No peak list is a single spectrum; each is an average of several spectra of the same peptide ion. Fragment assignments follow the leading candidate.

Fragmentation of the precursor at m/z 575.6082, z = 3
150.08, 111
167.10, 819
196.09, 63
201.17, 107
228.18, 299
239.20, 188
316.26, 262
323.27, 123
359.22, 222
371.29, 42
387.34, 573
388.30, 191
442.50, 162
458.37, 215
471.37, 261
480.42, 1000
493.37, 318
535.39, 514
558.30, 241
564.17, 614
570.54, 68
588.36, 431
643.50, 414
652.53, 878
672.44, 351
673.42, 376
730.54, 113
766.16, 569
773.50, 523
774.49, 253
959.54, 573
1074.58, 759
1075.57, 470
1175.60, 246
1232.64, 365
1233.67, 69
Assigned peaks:
y8^2: 480.42
y12^2: 652.53
a2: 167.10
y9: 1074.58
y8: 959.54
y6^2: 387.34
y15^2: 766.16
y6: 773.50
y4: 535.39
y9 isotope: 1075.57
y10^2: 588.36
y11: 1232.64
y5: 672.44
b6: 493.37
y8-H2O^2: 471.37
y6 isotope: 774.49
y10: 1175.60
y9^3: 359.22
y3: 388.30
b4: 323.27
y14^2: 730.54
y11 isotope: 1233.67
y3-NH3: 371.29
Possible sequences:
#1 GHAGVAGTN(deam)GETHFNVR: 0.99
Elemental formula: C72H109N25O25
Calculated monoisotopic mass: 1723.8026 Da
Explained intensity: 76%
Order taken from the database: G1-H2, G10-E11, N15-R17

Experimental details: Taxon: Zea mays. Fragmentation was carried out by HCD. Fragment m/z values are accurate only to about 0.5.